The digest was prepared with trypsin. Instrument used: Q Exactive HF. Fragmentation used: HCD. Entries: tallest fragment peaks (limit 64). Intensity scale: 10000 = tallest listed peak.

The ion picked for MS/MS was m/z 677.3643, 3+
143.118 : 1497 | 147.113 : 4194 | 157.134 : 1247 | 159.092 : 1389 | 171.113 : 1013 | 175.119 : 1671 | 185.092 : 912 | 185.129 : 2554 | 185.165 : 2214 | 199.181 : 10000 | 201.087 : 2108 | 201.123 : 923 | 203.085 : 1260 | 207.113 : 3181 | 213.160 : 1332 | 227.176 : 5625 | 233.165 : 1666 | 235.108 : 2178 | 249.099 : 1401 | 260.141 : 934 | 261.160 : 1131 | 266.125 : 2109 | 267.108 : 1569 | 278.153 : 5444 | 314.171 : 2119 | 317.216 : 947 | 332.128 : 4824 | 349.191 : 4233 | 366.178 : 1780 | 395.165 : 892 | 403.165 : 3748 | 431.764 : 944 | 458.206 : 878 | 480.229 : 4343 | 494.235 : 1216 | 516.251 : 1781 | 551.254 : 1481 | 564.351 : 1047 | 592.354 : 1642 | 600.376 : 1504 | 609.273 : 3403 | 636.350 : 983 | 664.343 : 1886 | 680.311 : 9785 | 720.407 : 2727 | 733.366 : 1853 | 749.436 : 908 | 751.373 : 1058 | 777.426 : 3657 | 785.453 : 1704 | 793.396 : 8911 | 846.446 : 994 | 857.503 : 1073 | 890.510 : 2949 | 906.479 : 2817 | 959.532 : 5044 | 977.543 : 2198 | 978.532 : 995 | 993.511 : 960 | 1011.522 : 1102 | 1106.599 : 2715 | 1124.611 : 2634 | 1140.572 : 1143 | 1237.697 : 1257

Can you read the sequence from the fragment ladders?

A neutral mass of 2029.071 Da follows from the precursor at m/z 677.3643 with charge 3+.

y ions, from the C-terminus, starting at water plus a proton (19.018):
y1 147.113: +128.095 = K
y2 278.153: +131.040 = M
y3 349.191: +71.038 = A
y4 480.229: +131.038 = M
y5 609.273: +129.044 = E
y6 680.311: +71.038 = A
y7 793.396: +113.085 = L/I
y8 906.479: +113.083 = L/I
y10 1140.572: +234.093 = a gap consistent with A + Y, or F + S, or H + P
From the last y ion to the whole peptide (MH+): 889.51 = a gap (residues unknown)

Take a proton (1.007) as the start and read the b series from the N-terminus:
b2 227.176: +226.169 = a mass that would fit L/I + L/I
b 720.407: +493.231 = a gap (residues unknown)
b 777.426: +57.019 = G
b 890.510: +113.084 = L/I
b 977.543: +87.033 = S
b 1124.611: +147.068 = F
b 1237.697: +113.086 = L/I

These steps get as far as <gap 226.169><gap 493.231>GLSFLLAEMAMK, leaving the gaps open. Any L could be I.

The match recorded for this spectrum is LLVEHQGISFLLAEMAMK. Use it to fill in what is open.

The gap of 226.169 is LL, calculated 226.168.
The gap of 493.231 is VEHQ, calculated 493.228.
The whole peptide comes to 2029.074 Da, against 2029.071 measured.

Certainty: almost certain, 99%
Annotation:
143.12  int. GI-CO
147.11  y1
157.13  int. LA-CO
171.11  int. GI
185.13  int. LA
185.17  int. LV-CO
199.18  a2
201.09  int. AE
201.12  int. IS
203.09  int. MA
207.11  int. SF-CO
213.16  int. LV
227.18  b2
233.17  int. FL-CO
235.11  int. SF
249.10  int. EH-H2O
260.14  y2-H2O
261.16  int. FL
266.13  int. HQ
267.11  int. EH
278.15  y2
314.17  int. LAE
332.13  int. AEM
349.19  y3
366.18  int. VEH
395.17  int. EHQ
403.17  int. AEMA
480.23  y4
494.24  int. VEHQ
609.27  y5
680.31  y6
720.41  b6
749.44  a7
777.43  b7
793.40  y7
890.51  b8
906.48  y8
959.53  b9-H2O
977.54  b9
1106.60  b10-H2O
1124.61  b10
1140.57  y10
1237.70  b11